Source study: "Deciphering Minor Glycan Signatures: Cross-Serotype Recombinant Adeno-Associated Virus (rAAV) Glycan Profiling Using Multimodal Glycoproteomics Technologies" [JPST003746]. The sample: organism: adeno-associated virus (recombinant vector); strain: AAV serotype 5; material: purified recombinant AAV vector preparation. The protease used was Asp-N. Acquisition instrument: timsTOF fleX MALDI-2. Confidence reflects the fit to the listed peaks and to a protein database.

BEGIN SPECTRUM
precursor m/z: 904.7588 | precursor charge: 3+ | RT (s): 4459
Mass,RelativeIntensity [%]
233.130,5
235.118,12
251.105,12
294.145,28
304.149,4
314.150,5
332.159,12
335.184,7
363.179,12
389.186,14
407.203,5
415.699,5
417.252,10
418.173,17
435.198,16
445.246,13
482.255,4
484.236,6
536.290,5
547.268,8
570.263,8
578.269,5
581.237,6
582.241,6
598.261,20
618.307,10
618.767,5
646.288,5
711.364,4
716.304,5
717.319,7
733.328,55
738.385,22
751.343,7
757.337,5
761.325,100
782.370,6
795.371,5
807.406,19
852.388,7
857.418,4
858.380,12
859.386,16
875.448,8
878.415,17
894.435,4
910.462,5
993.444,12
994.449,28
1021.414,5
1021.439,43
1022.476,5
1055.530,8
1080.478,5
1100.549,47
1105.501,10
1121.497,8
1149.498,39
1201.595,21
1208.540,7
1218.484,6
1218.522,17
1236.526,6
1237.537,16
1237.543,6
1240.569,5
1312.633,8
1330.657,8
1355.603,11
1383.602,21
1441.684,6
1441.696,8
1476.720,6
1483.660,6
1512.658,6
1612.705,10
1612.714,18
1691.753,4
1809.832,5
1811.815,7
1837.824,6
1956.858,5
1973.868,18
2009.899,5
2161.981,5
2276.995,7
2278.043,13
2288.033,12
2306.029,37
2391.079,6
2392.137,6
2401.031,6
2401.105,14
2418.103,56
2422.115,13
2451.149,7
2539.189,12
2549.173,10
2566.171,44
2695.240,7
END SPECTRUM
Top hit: DYRYYPYQSFQTPQHPSFLFQ
Estimated confidence: secure
Mods: none
Formula: C130H170N30O35
Theoretical neutral mass: 2711.2445 Da
Error: +3.7 ppm
Cleavages seen: 15 of 20
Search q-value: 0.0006
Observed mass: 2711.255 Da
Order taken from the database: D1-R3, P13-Q14, P16-F18
Annotated peaks: 294.145 -> y2, 738.385 -> y6, 875.448 -> y7, 1100.549 -> y9, 1201.595 -> y10, 1476.720 -> y12, 782.370 -> y13^2+, 2278.043 -> y18, 435.198 -> b3, 598.261 -> b4, 761.325 -> b5, 858.380 -> b6, 1021.439 -> b7, 1149.498 -> b8, 1236.526 -> b9, 618.767 -> b9^2+, 1383.602 -> b10, 1612.705 -> b12, 1837.824 -> b14, 2306.029 -> b18, 2566.171 -> b20, 536.290 -> y4-H2O, 857.418 -> y7-H2O, 1312.633 -> y11-NH3, 418.173 -> b3-NH3, 581.237 -> b4-NH3, 1218.522 -> b9-H2O, 1691.753 -> b13-H2O, 1956.858 -> b15-H2O, 2288.033 -> b18-H2O, 2401.105 -> b19-H2O, 2549.173 -> b20-NH3, 251.105 -> a2, 407.203 -> a3, 570.263 -> a4, 733.328 -> a5, 993.444 -> a7, 1121.497 -> a8, 1208.540 -> a9, 1355.603 -> a10, 235.118 -> internal HP, 314.150 -> internal PSF-H2O, 332.159 -> internal PSF, 363.179 -> internal PQH, 445.246 -> internal PSFL, 751.343 -> internal PYQSFQ